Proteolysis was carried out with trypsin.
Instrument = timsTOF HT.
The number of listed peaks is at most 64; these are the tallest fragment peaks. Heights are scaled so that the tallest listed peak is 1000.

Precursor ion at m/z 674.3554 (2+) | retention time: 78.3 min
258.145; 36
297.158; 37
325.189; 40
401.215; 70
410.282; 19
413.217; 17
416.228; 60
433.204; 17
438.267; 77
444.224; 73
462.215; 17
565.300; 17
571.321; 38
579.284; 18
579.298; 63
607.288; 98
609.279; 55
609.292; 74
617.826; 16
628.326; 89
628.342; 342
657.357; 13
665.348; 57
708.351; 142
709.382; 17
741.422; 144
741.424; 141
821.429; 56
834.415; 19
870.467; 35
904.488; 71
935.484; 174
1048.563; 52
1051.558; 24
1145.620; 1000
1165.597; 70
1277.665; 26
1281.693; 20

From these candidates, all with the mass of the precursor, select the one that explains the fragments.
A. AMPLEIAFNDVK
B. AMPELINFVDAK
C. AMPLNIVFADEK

Choose C, AMPLNIVFADEK. Count the b and y ions that match: 4 for A, 2 for B and 8 for C.

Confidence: 99%
Assigned peaks:
258.145 y2-H2O
413.217 b4
433.204 internal-VFAD
438.267 internal-PLNI
462.215 y4
609.292 y5
665.348 precursor-H2O^2
708.351 y6
821.429 y7
935.484 y8
1048.563 y9
1145.620 y10